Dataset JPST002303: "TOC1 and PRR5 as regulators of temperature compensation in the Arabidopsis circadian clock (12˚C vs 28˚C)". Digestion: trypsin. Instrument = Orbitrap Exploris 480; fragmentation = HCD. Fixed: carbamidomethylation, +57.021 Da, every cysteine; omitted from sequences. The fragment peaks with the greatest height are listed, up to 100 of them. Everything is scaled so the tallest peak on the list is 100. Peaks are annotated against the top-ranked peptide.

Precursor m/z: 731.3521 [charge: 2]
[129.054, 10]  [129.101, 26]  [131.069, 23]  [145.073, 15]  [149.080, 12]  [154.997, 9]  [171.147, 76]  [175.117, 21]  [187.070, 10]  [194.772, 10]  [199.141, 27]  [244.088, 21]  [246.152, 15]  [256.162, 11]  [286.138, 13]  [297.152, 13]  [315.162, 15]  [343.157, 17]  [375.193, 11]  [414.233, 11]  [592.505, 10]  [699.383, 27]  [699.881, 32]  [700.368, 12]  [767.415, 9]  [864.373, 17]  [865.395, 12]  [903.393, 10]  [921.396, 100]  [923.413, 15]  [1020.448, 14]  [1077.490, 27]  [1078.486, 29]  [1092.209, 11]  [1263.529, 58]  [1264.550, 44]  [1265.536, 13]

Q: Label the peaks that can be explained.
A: y1 at 175.117, y2 at 246.152, y3 at 375.193, y7 at 864.373, y8 at 921.396, y9 at 1020.448, y10 at 1077.490, y12 at 1263.529, b2 at 199.141, b3 at 256.162, y8-H2O at 903.393, a2 at 171.147, int(GEG) at 244.088, int(VGE) at 286.138, int(VGEG) at 343.157, y10 iso1 at 1078.486

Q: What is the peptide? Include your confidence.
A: VVGEGVGSTWDEAR [high]

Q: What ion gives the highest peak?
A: It is y8 at m/z 921.396: the last 8 residues (GSTWDEAR), charge 1+.

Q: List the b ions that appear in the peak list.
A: b2 and b3.

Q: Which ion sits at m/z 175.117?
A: The peak at m/z 175.117 is the ion y1, which here means the last residue (R), charge 1+.

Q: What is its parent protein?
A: RNA polymerase II C-terminal domain phosphatase-like 1 (CPL1, Q5YDB6), residues 899 to 912; number of other genes with the same peptide: 3.